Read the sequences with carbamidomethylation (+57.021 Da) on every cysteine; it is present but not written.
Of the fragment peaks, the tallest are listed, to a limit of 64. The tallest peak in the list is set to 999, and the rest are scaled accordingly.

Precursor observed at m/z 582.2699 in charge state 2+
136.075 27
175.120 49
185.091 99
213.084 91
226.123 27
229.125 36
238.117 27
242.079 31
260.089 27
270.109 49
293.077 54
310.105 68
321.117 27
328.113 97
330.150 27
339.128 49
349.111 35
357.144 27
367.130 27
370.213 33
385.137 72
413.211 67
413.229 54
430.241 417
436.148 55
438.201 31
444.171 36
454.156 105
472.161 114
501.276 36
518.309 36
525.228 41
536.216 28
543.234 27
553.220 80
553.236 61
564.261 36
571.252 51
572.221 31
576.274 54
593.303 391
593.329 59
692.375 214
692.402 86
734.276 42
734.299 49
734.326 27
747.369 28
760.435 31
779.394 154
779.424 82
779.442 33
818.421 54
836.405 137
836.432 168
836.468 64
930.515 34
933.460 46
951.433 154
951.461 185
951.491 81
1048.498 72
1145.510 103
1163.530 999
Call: DPDGSVYPSAR - 0.99
Chemical formula: C49H74N14O19; Monoisotopic mass: 1162.5255 Da; Mass error: -0.2 ppm; Backbone bonds with an ion: 8 of 10; Observed mass: 1162.525 Da; Order not fixed by the main ion series: P8-A10
Ion assignments:
- y1, 175.120
- y4, 430.241
- y5, 593.303
- y6, 692.375
- y7, 779.394
- y8, 836.432
- y9, 951.461
- y10, 1048.498
- b2, 213.084
- b3, 328.113
- b4, 385.137
- b5, 472.161
- b6, 571.252
- b7, 734.299
- y2-17, 229.125
- y4-17, 413.211
- y5-17, 576.274
- y8-18, 818.421
- y9-18, 933.460
- b3-18, 310.105
- b4-18, 367.130
- b5-18, 454.156
- b6-18, 553.220
- a2, 185.091
- a4, 357.144
- a5, 444.171
- a6, 543.234
- prec, 1163.530
- internal DGS-18, 242.079
- internal DGS, 260.089
- internal PDG, 270.109
- immonium Y, 136.075

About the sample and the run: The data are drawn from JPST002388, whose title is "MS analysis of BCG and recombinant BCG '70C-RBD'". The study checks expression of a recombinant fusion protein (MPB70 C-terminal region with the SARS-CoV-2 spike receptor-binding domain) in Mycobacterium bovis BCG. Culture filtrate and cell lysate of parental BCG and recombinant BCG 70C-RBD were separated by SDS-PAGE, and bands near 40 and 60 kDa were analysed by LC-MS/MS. Conditions of this sample: organism: Mycobacterium bovis BCG; medium: Sauton medium; extract: SDS-PAGE gel band, in-gel trypsin digest. Protein digestion was performed with trypsin. The mass spectrometer was TripleTOF 5600.